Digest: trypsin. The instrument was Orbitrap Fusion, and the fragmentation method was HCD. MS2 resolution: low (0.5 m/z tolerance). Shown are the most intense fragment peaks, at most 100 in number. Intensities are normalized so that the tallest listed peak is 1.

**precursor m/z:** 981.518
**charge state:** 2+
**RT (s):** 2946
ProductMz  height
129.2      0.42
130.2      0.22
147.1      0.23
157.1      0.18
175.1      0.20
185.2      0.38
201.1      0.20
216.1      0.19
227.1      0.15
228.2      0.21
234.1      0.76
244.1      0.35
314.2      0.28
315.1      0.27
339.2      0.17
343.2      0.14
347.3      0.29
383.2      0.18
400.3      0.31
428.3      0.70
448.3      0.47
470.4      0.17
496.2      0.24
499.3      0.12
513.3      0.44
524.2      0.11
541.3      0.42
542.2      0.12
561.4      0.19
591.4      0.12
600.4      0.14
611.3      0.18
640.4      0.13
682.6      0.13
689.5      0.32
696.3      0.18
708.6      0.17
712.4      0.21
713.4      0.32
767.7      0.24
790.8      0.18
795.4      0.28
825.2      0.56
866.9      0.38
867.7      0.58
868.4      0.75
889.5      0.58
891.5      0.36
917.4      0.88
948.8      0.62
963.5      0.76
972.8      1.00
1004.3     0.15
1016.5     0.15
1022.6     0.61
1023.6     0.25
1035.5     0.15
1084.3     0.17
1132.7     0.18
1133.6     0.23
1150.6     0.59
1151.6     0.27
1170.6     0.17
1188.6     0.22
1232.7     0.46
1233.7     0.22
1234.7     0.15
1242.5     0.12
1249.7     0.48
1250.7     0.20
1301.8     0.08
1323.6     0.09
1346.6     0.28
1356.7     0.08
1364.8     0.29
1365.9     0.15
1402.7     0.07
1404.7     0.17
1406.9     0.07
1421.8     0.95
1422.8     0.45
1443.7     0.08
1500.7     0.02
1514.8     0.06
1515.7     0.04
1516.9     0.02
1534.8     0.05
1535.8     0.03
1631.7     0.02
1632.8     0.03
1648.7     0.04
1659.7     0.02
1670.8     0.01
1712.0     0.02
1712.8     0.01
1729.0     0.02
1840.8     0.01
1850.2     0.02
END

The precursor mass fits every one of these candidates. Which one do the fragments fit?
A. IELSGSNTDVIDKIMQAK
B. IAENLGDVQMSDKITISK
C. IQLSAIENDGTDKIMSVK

Final answer: B, IAENLGDVQMSDKITISK. Matched ions (b and y): 3 for A, 25 for B and 2 for C.

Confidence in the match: 99%
Labelled peaks:
  129.2 y_1-H2O
  147.1 y_1
  157.1 a_2
  185.2 b_2
  216.1 y_2-H2O
  234.1 y_2
  314.2 b_3
  347.3 y_3
  400.3 a_4
  428.3 b_4
  448.3 y_4
  513.3 a_5
  524.2 b_5-NH3
  541.3 b_5
  542.2 b_5 M+1
  561.4 y_5
  689.5 y_6
  696.3 b_7-NH3
  713.4 b_7
  795.4 b_8-NH3
  825.2 y_15++
  889.5 y_16++
  891.5 y_8
  972.8 p-H2O++
  1022.6 y_9
  1023.6 y_9 M+1
  1132.7 y_10-H2O
  1133.6 y_10-NH3
  1150.6 y_10
  1151.6 y_10 M+1
  1232.7 y_11-NH3
  1233.7 y_11-NH3 M+1
  1249.7 y_11
  1250.7 y_11 M+1
  1346.6 y_12-H2O
  1364.8 y_12
  1365.9 y_12 M+1
  1404.7 y_13-NH3
  1421.8 y_13
  1422.8 y_13 M+1
  1514.8 b_14
  1515.7 b_14 M+1
  1534.8 y_14
  1535.8 y_14 M+1
  1631.7 y_15-NH3
  1648.7 y_15
  1712.0 b_16-NH3
  1729.0 b_16